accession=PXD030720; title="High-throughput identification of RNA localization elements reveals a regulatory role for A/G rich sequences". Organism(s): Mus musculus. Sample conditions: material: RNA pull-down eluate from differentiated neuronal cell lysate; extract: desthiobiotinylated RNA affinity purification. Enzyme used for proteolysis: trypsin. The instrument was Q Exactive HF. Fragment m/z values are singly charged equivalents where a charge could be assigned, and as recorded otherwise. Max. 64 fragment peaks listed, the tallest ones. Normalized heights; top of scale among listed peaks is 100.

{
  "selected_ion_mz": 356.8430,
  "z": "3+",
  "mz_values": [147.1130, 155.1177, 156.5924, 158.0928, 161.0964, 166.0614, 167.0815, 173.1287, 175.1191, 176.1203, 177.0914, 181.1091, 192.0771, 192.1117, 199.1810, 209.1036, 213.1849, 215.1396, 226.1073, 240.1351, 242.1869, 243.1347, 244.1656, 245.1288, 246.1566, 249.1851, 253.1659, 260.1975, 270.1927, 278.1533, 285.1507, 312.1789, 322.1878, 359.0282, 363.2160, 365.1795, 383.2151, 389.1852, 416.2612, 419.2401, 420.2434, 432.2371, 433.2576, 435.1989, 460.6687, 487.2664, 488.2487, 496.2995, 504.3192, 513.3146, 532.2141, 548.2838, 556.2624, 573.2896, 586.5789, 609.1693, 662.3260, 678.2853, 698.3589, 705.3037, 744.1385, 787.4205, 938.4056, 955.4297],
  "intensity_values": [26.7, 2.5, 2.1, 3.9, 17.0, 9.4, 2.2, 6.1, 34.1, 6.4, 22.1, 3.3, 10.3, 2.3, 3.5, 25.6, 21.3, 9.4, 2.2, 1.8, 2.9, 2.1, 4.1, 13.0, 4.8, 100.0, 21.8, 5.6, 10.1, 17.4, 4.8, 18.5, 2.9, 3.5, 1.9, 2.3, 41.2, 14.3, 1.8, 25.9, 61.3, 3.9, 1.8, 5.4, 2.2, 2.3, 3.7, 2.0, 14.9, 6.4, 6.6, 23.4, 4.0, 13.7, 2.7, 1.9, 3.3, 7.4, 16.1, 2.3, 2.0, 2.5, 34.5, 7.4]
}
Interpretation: IRYDNEMK
Estimated confidence: confident
Next best: nothing close
PTMs: none; Calculated mass: 1067.5070 Da; Protein: Transcription factor A, mitochondrial (Tfam, P40630); Position in protein: 208-215; Observed mass: 1067.507 Da; Residues whose order the peaks leave open: none
Identified fragments:
ion	m/z
y1 +K	147.1130
y2 +M	278.1533
y7	955.4297
b2 +IR	270.1927
b3 +Y	433.2576
b4 +D	548.2838
b5 +N	662.3260
y3-18	389.1852
y7-17	938.4056
b2-17	253.1659
internal RYD	435.1989